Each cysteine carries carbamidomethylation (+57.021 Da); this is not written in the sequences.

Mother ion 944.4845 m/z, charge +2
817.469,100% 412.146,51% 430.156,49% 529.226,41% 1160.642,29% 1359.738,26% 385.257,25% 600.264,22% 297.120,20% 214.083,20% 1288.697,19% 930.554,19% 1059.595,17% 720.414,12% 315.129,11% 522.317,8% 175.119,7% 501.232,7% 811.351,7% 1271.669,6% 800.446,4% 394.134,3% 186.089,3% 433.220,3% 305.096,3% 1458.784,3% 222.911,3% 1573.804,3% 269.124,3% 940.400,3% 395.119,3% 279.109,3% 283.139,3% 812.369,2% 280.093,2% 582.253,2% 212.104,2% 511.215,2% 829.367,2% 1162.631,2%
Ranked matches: {"[Formyl]-NATDVAQTELPPTHPIR": "high"}
Modifications: formylation on the N-terminus | Formula: C81H130N24O28 | Monoisotopic mass: 1886.9486 Da | Matched intensity: 94% | Backbone bonds with an ion: 13 of 16 | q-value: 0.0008 | Protein match: 14-3-3 domain-containing protein (SMACR_00625, A0A8S8ZRF9) | Residues: 153-169 | Taxon: Sordaria macrospora | Observed mass: 1886.954 Da | Residues whose order the peaks leave open: N1-A2, P12-T13, P15-I16
Assigned peaks:
175.119 → y1
186.089 → a2
214.083 → b2
297.120 → b3-H2O
315.129 → b3
385.257 → y3
412.146 → b4-H2O
430.156 → b4
433.220 → internal PPTH
501.232 → a5
511.215 → b5-H2O
522.317 → y4
529.226 → b5
582.253 → b6-H2O
600.264 → b6
720.414 → y6
800.446 → y7-NH3
811.351 → b8-H2O
817.469 → y7
829.367 → b8
930.554 → y8
940.400 → b9-H2O
1059.595 → y9
1160.642 → y10
1271.669 → y11-NH3
1288.697 → y11
1359.738 → y12

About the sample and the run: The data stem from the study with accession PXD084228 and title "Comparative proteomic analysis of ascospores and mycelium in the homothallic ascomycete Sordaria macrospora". Species: Sordaria macrospora. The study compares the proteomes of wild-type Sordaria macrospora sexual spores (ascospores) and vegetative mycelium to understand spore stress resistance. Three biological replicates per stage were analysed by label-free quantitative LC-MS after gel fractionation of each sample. Conditions of this sample: genotype: wild type; medium: SWG medium. The proteins were cleaved with trypsin. Tandem mass spectra were obtained on Q Exactive HF by means of HCD fragmentation.